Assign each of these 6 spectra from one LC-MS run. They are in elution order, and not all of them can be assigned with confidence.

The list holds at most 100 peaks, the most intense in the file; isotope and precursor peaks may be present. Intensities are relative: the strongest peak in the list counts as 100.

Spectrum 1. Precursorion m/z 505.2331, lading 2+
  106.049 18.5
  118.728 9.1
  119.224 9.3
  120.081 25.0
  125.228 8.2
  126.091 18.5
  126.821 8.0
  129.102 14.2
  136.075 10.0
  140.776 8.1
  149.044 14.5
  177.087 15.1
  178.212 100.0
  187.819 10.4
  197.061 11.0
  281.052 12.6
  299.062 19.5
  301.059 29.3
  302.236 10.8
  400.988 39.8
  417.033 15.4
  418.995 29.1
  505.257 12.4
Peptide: EDAGK[+114.0429]AFAS, low
Peaks accounted for:
120.08  immonium F
106.05  y(1)
177.09  y(2)

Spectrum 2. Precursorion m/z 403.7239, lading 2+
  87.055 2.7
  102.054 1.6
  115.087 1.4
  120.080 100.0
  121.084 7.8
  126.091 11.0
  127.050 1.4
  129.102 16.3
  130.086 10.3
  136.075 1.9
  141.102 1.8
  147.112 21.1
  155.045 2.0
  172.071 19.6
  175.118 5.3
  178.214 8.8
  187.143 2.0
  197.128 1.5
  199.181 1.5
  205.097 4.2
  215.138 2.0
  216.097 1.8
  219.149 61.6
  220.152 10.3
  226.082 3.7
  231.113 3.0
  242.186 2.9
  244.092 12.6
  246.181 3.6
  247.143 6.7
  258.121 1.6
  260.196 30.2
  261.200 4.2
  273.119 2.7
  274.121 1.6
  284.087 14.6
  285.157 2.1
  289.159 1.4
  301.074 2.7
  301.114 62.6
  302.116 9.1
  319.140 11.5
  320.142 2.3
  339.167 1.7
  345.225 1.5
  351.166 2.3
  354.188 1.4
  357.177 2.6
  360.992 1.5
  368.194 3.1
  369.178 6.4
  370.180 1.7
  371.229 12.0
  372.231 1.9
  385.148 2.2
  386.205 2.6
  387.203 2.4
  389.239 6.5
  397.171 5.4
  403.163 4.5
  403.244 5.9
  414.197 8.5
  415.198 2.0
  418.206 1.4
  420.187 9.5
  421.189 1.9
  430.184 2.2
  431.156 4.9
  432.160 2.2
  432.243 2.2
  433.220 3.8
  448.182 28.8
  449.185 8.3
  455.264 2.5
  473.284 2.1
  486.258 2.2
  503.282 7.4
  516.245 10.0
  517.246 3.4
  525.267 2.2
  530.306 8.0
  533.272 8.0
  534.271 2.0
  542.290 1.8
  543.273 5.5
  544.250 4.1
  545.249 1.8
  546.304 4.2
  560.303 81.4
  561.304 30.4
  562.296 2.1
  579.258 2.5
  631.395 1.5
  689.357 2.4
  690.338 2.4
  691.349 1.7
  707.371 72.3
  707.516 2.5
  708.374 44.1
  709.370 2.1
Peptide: VFGNEIK, fairly high
Elemental formula: C37H59N9O11 | Organism: Homo sapiens
Peaks accounted for:
120.08  immonium F
560.30  y(5)
707.37  y(6)
301.11  internal-GNE
219.15  a(2)
708.37  y(6) isotope
561.30  y(5) isotope
260.20  y(2)
448.18  internal-FGNE
147.11  y(1)
172.07  internal-GN
129.10  y(1)-H2O
244.09  internal-NE
371.23  y(3)-H2O
319.14  internal-FGN
130.09  y(1)-NH3
220.15  a(2) isotope
302.12  internal-GNE isotope
414.20  internal-GNEI
449.19  internal-FGNE isotope
121.08  immonium F isotope
503.28  y(4)
247.14  b(2)
389.24  y(3)
543.27  y(5)-NH3
205.10  internal-FG
261.20  y(2) isotope
226.08  internal-NE-H2O
242.19  y(2)-H2O
87.06  immonium N
357.18  internal-NEI
690.34  y(6)-NH3
689.36  y(6)-H2O
320.14  internal-FGN isotope
486.26  y(4)-NH3
415.20  internal-GNEI isotope
372.23  y(3)-H2O isotope
216.10  internal-NE-CO
542.29  y(5)-H2O
339.17  internal-NEI-H2O
102.05  immonium E
354.19  y(6)²⁺
418.21  b(4)

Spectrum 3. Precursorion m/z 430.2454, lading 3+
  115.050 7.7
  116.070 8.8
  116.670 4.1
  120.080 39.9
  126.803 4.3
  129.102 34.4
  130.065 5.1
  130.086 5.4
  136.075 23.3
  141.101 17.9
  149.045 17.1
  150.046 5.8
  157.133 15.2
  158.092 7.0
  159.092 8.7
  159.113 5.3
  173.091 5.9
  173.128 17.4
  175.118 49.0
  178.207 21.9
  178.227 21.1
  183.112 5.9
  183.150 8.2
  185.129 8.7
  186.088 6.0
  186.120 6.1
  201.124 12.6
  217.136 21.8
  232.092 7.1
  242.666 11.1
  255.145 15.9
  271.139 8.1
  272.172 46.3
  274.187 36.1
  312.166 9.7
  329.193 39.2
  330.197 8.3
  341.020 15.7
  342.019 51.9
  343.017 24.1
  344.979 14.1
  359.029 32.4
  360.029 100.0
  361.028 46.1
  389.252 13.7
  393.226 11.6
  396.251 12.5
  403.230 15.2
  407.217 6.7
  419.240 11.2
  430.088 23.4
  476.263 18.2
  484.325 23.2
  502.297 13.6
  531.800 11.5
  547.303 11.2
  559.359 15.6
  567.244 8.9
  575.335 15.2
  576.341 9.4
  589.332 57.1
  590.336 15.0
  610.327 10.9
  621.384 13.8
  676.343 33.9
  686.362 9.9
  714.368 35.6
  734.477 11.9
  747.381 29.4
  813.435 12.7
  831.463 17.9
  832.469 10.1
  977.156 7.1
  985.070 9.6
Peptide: LSGSLK[+114.0429]SVEVR, high
Elemental formula: C54H97N17O19 | Organism: Homo sapiens
Peaks accounted for:
589.33  y(5)
175.12  y(1)
274.19  y(2)
831.46  y(6)
173.13  a(2)
403.23  y(3)
590.34  y(5) isotope
502.30  y(4)
201.12  b(2)
832.47  y(6) isotope
158.09  y(1)-NH3
183.11  b(2)-H2O

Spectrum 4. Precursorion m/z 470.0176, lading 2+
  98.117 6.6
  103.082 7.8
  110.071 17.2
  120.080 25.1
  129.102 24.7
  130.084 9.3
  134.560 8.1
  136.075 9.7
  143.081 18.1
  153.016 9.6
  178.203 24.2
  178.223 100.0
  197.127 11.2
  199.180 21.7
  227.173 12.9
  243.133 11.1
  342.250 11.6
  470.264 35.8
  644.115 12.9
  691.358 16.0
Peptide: unassigned

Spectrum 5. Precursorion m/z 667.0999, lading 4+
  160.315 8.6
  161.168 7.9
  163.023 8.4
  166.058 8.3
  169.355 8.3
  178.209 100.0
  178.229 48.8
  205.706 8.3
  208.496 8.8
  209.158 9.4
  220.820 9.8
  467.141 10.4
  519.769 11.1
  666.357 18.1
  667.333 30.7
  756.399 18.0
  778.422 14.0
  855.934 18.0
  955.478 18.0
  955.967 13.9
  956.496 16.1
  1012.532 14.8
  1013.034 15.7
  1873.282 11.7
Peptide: no reliable match

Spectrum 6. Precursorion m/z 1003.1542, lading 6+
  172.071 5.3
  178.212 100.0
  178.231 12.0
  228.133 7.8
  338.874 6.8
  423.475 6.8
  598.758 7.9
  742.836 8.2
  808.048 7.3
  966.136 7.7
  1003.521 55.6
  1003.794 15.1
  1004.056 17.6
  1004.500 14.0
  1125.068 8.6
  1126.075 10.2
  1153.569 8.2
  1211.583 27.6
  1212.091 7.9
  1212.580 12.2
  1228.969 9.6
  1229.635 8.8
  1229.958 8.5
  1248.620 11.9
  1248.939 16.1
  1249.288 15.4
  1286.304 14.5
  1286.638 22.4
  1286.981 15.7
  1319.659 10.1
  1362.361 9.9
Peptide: no confident match

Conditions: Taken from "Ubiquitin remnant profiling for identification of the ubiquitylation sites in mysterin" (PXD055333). Taxonomy: Homo sapiens. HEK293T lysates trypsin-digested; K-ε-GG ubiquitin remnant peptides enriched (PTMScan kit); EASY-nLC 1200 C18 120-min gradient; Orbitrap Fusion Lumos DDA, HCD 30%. Recorded for this sample: strain: HEK293T; material: cells; genotype: mysterin ATPase mutant (K2426A/K2775A) overexpression; extract: K-ε-GG ubiquitin remnant peptide enrichment. enzyme=trypsin. Instrument: Orbitrap Fusion Lumos, HCD.